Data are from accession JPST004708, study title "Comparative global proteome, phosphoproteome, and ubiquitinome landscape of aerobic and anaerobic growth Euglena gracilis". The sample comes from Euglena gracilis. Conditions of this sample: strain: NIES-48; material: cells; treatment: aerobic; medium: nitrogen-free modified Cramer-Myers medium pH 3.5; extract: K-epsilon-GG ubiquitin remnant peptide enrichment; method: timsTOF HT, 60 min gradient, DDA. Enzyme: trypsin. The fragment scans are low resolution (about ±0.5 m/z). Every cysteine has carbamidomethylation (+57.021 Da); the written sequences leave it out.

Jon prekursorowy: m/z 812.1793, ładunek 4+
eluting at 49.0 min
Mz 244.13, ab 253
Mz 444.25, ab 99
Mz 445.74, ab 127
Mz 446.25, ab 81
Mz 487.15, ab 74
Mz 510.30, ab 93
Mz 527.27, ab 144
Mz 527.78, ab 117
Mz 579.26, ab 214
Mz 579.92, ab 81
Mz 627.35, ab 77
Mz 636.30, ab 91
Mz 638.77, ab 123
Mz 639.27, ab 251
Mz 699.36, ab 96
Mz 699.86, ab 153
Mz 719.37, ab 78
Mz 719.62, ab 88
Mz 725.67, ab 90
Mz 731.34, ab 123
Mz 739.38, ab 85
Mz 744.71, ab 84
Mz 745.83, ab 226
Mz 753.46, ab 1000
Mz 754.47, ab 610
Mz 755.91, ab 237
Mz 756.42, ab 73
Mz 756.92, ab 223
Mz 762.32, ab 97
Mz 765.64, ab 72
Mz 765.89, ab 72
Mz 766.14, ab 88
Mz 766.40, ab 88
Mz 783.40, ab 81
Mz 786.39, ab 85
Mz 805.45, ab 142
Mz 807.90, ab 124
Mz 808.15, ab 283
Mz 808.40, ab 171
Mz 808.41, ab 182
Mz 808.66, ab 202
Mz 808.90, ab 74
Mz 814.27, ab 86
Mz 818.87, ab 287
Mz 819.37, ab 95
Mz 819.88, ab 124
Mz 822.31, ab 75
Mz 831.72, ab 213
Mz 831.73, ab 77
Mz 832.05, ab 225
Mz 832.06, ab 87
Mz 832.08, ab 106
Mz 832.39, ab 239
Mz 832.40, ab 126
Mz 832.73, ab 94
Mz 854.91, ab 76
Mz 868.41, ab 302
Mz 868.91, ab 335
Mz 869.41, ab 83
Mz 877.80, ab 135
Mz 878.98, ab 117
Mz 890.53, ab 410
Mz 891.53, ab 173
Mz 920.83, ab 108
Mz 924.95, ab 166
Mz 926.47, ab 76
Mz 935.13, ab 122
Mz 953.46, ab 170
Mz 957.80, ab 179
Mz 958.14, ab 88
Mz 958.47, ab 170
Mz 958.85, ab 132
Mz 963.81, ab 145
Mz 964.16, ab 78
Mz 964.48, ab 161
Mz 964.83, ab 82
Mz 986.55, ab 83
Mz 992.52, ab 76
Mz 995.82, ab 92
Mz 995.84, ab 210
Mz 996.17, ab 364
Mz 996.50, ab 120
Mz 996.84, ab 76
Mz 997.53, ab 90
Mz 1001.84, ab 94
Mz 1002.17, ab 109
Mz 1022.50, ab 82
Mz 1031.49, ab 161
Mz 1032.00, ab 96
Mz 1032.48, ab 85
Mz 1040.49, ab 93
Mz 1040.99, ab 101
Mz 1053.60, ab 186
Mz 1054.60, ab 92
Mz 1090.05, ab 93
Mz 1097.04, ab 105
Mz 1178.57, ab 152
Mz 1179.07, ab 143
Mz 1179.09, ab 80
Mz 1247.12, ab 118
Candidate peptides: {"DAADNKFATRADNVFVIGSSIYHPLVSLPK": "high, 99%"}
Mods: none | Calculated monoisotopic mass: 3244.6881 Da | Error: +0.0 ppm | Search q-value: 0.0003 | Protein match: 40S ribosomal protein S4 (A0A7L5NVH6) | Order not fixed by the main ion series: D1-N5, K6-F7, A8-D12, N13-F15, P24-V26, S27-L28, P29-K30
Annotated peaks: 753.46 = y7, 754.47 = y7 M+1, 890.53 = y8, 868.91 = b16++, 818.87 = b15++, 244.13 = y2, 1053.60 = y9, 891.53 = y8 M+1, 953.46 = b18++, 924.95 = b17++, 1178.57 = b22++, 807.90 = prec-H2O++++, 638.77 = b12++, 1247.12 = b23++, 1097.04 = b21++, 444.25 = y4, 762.32 = b7, 1040.49 = b20++, 1054.60 = y9 M+1, 831.73 = b23+++, 627.35 = y11++, 487.15 = b5